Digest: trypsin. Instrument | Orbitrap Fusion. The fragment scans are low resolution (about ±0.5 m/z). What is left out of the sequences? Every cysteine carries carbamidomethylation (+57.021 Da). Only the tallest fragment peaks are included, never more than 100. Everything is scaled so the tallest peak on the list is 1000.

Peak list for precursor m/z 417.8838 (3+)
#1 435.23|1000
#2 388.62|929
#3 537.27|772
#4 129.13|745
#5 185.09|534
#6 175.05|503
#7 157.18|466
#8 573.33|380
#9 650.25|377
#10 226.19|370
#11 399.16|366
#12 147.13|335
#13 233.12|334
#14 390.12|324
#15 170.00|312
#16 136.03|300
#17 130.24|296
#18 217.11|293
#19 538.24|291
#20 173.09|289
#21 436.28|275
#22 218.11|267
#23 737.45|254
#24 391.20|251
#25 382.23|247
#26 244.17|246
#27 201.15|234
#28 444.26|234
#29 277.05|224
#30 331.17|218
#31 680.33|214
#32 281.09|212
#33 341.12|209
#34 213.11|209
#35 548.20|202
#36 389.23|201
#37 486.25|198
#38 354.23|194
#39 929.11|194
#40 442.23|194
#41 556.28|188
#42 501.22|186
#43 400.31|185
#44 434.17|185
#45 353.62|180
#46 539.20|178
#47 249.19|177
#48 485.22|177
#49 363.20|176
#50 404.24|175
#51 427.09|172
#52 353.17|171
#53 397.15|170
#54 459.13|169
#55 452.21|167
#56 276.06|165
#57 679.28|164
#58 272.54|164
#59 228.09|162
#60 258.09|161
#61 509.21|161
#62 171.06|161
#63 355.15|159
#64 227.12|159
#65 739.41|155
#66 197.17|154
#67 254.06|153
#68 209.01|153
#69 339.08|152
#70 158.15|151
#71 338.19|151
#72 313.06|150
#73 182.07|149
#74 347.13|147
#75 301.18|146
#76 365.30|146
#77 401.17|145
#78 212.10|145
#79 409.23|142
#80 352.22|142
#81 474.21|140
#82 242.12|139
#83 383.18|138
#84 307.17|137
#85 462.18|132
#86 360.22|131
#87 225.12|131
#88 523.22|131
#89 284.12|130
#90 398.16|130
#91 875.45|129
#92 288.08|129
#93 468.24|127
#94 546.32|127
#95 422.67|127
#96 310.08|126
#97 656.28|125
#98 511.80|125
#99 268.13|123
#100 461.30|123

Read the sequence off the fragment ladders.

The precursor ion at m/z 417.8838 carries charge 3+, so its neutral mass is 1250.630 Da.

y ions, from the C-terminus, starting at water plus a proton (19.018):
y1 175.05: +156.03 = R
y2 338.19: +163.14 = Y
y3 435.23: +97.04 = P
y5 679.28: +244.05 = possibly D + E, or F + P, or L/I + M, or M(+15.99) + P (order not shown)
What remains between the final y ion and the whole peptide (MH+)? 572.36 = a gap (residues unknown)

b series, N-terminal end first, starting from the mass of a proton (1.007):
b2 244.17: +243.16 = possibly D + K/Q, or E + N, or G + W, or R + S (order not shown)
b3 331.17: +87.00 = S
b4 444.26: +113.09 = L/I
b5 573.33: +129.07 = E

These steps get as far as (243.16 Da)SLE(244.05 Da)PYR, leaving the gaps open. Read L as L or I.

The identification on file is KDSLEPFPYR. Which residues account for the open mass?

KD accounts for the 243.16 gap (calc. 243.122).
PF accounts for the 244.05 gap (calc. 244.121).
Its calculated mass is 1250.630 Da, and the precursor gives 1250.630.

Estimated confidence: 0.99
Assigned peaks:
ion	m/z
immonium Y	136.03
y1-H2O	157.18
y1	175.05
b2-H2O	226.19
b2	244.17
b3	331.17
y2	338.19
b7++	409.23
y3	435.23
y3 M+1	436.28
b4	444.26
y7++	461.30
b5	573.33
y5	679.28